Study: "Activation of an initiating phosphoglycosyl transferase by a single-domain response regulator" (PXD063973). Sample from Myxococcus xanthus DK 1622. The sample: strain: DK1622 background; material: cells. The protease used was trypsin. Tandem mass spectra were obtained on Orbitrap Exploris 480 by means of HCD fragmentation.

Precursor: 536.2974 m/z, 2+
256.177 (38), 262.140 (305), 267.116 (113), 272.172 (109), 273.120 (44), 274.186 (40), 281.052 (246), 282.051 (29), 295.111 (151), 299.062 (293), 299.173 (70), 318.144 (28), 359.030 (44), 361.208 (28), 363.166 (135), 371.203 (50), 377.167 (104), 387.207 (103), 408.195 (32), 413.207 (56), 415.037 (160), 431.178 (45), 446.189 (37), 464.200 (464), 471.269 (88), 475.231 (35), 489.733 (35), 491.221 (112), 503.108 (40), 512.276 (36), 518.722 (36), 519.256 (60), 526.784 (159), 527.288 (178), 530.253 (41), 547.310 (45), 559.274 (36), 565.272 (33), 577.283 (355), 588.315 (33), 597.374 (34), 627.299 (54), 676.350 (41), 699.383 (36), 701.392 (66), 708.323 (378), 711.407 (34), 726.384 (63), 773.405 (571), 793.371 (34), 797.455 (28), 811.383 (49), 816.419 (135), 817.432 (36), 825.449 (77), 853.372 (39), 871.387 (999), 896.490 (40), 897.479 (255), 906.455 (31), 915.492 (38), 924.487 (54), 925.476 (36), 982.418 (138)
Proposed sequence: VRDLLNADR (very likely, 90%)
Elemental formula: C44H78N16O15
Error: -2.8 ppm
Cleavages seen: 6 of 8
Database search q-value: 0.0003
From protein: Adenylosuccinate synthetase (purA, Q1D936)
Residues: 149-157
Neutral mass: 1070.580 Da
Order taken from the database: V1-R2, A7-D8
What each peak is:
b8+: 897.479
parent-H2O++: 527.288
y7+: 816.419
y6+: 701.392
b3+: 371.203
y2-NH3+: 273.120
b2+: 256.177
y4+: 475.231
b6+: 711.407
b5+: 597.374
y5+: 588.315
Probably mixed in: AQYMISDDK [z=2] - y2+ 262.140, b3+ 363.166, y3+ 377.167, y4+ 464.200, y5+ 577.283, y6+ 708.323, y7+ 871.387